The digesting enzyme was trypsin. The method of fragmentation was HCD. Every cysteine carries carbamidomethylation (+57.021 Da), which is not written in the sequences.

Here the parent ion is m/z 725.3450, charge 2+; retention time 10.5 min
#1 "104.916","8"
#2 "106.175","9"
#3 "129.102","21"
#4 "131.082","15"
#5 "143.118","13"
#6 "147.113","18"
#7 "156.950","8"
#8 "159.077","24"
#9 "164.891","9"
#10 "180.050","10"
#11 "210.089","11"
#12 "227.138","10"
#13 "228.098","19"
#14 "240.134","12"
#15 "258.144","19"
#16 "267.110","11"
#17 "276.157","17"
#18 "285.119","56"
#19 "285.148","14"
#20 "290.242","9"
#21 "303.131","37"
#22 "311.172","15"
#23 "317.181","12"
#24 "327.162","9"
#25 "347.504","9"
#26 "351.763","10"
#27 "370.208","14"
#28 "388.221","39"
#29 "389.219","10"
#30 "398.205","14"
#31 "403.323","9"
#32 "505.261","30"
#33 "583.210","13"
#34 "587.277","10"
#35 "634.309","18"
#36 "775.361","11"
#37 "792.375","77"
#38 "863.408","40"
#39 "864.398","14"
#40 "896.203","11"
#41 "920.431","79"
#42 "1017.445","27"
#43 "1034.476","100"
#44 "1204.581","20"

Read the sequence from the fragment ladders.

A precursor at m/z 725.3450 with charge 2+ means a neutral mass of 1448.675 Da.

y-ion series, C-terminus onward, starting at 19.018 (water plus a proton):
y1 147.113: +128.095 = K
y2 276.157: +129.044 = E
y4 505.261: +229.104 = a gap that could be Q + T
y5 634.309: +129.048 = E
y7 792.375: +158.066 = a gap that could be A + S, or G + T
y8 863.408: +71.033 = A
y9 920.431: +57.023 = G
y10 1034.476: +114.045 = N
y12 1204.581: +170.105 = a gap that could be A + V, or G + L/I
Spacing between the final y ion and MH+: 245.10 = a gap that could be M + N

Series: b; read from: N-terminus; start: a proton (1.007):
b2 159.077: +158.070 = a gap that could be A + S, or G + T
b4 303.131: +144.054 = a gap that could be G + S
b(n) 587.277: +284.146 = a gap that could be F + H, or Q + R

Given the precursor mass, the b ion at 159.077 and the y ion at 1204.581 break bonds that are 87.03 apart: S
Given the precursor mass, the b ion at 303.131 and the y ion at 1204.581 break bonds that are 57.02 apart: G
Given the precursor mass, the b ion at 303.131 and the y ion at 1034.476 break bonds that are 113.08 apart: L/I

That gives [158.070]SGLNGA[158.066]E[229.104]EK; these steps do not settle the rest. L stands for leucine or isoleucine, which have the same mass.

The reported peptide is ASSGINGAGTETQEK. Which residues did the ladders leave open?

AS weighs 158.069, for the gap of 158.070.
GT weighs 158.069, for the gap of 158.066.
TQ weighs 229.106, for the gap of 229.104.
The whole peptide comes to 1448.674 Da, against 1448.675 measured.

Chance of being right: 0.99
Fragment matches:
- y10, 1034.48
- y9, 920.43
- y7, 792.38
- b4-H2O, 285.12
- y8, 863.41
- b4, 303.13
- y4, 505.26
- y10-NH3, 1017.45
- b2, 159.08
- y1-H2O, 129.10
- y12, 1204.58
- y2-H2O, 258.14
- b3-H2O, 228.10
- y1, 147.11
- y5, 634.31
- y2, 276.16
- a2, 131.08
- b5-H2O, 398.21
- b7, 587.28